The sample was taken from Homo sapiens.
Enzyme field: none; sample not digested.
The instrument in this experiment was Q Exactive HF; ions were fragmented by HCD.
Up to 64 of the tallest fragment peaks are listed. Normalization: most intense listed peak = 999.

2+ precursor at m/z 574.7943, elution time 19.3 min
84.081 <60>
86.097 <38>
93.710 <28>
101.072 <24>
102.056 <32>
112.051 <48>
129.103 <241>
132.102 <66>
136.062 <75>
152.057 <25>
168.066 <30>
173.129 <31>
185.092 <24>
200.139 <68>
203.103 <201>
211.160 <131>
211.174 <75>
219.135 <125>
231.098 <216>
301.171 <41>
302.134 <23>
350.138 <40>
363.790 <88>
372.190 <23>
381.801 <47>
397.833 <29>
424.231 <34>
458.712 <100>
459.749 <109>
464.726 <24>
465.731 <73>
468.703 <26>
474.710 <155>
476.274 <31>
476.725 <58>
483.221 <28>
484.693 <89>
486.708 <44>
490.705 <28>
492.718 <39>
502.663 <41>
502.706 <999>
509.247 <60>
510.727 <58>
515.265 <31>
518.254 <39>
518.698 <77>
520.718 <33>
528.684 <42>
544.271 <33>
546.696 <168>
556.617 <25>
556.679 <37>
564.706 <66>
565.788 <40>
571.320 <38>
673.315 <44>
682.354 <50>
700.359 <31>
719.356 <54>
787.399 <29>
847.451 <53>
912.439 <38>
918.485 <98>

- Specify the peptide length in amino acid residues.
  It has 10 residues.

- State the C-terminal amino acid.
  L/I (leucine or isoleucine).

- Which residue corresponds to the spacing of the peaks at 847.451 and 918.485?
  Here the gap is 71.034, a match for alanine (A) with its residue mass of 71.037.

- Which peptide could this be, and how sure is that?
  {"TEAKNEKESL": "confident, 99%"}

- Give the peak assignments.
  132.10 y1; 219.14 y2; 476.27 y4; 719.36 y6; 847.45 y7; 424.23 y7(2+); 918.49 y8; 459.75 y8(2+); 231.10 b2; 302.13 b3; 544.27 b5; 673.32 b6; 465.73 b8(2+); 509.25 b9(2+); 515.27 y9-H2O(2+); 912.44 b8-H2O; 203.10 a2; 565.79 precursor-H2O(2+); 372.19 internal KNE; 84.08 Imm-K-NH3; 86.10 Imm-L/I; 102.06 Imm-E

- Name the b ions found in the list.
  b2, b3, b5, b6, b8 and b9.

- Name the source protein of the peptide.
  Chromodomain-helicase-DNA-binding protein 6 (CHD6, Q8TD26), residues 1034 to 1043.

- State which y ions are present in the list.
  y1, y2, y4, y6, y7 and y8.